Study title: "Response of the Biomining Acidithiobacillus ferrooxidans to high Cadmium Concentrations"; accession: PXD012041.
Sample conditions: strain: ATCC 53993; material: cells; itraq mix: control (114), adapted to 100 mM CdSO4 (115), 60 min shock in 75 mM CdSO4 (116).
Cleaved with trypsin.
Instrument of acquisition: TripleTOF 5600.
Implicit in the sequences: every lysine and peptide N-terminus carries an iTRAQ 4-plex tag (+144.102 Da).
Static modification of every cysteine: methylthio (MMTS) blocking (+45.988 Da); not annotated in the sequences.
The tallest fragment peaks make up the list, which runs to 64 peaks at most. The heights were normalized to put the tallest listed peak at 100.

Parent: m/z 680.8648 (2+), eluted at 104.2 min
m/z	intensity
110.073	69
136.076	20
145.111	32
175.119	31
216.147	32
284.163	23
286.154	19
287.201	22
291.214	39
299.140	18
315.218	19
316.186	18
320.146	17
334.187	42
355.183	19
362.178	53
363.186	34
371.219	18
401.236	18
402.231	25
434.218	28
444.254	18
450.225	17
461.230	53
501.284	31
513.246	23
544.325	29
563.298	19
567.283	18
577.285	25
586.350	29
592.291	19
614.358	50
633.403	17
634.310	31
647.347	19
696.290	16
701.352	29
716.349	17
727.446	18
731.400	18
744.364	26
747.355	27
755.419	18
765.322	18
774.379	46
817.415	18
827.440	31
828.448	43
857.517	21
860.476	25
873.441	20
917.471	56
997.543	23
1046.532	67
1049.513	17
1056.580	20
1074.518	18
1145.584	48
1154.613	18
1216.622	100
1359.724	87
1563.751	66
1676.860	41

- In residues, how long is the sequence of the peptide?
  A total of 11 residues.

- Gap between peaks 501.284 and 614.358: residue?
  Here the gap is 113.074, a match for leucine or isoleucine (L/I) with its residue mass of 113.084.

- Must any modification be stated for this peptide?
  Negative.

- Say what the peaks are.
  175.119 → y1
434.218 → y3
634.310 → y5
860.476 → y7
917.471 → y8
1046.532 → y9
1145.584 → y10
216.147 → b1
315.218 → b2
444.254 → b3
501.284 → b4
614.358 → b5
727.446 → b6
286.154 → y2-NH3
145.111 → intact tag

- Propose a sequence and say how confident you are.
    AVEGLLAEMQR, 99%

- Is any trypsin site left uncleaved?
  Missed cleavages: none.

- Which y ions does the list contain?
  y1, y3, y5, y7, y8, y9 and y10.

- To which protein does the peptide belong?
  NAD(P)/FAD-dependent oxidoreductase (DN052_06865, A0A2W1KJS3), residues 200 to 210.

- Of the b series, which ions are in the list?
  b1, b2, b3, b4, b5 and b6.